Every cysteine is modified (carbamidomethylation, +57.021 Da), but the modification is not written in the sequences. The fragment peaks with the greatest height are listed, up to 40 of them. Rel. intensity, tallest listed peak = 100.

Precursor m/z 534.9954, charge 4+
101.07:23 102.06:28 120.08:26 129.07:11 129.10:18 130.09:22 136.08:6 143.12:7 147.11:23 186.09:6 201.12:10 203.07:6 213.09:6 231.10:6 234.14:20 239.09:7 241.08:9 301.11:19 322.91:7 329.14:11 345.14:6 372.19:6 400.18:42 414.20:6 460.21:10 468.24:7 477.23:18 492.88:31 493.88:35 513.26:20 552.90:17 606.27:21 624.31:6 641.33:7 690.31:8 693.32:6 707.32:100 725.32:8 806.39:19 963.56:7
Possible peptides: {"VDNALQSGN(deam)SQESVTEQDSK": 0.55, "VDNALQSGNSQ(deam)ESVTEQDSK": 0.35}
These differ only in where the modification sits.
Precursor neutral mass: 2135.952 Da
Labelled peaks for the leading candidate: 101.07 (immonium Q), 102.06 (immonium E), 129.10 (y1-H2O), 130.09 (y1-NH3), 147.11 (y1), 186.09 (NA internal), 201.12 (VT internal), 213.09 (TE-H2O internal), 231.10 (TE internal), 234.14 (y2), 301.11 (DNA internal), 329.14 (b3), 372.19 (a4), 400.18 (b4), 414.20 (DNAL internal), 460.21 (y4-NH3), 477.23 (y4), 513.26 (b5), 606.27 (y5), 641.33 (b6), 707.32 (y6), 806.39 (y7)

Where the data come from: Material from Homo sapiens was analysed. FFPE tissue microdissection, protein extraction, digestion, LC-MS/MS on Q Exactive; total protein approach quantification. Sample conditions: material: colorectal tissue, microdissected cells (FFPE); clinical group: normal mucosa. Cleavage enzyme: trypsin. How were the ions fragmented? By HCD.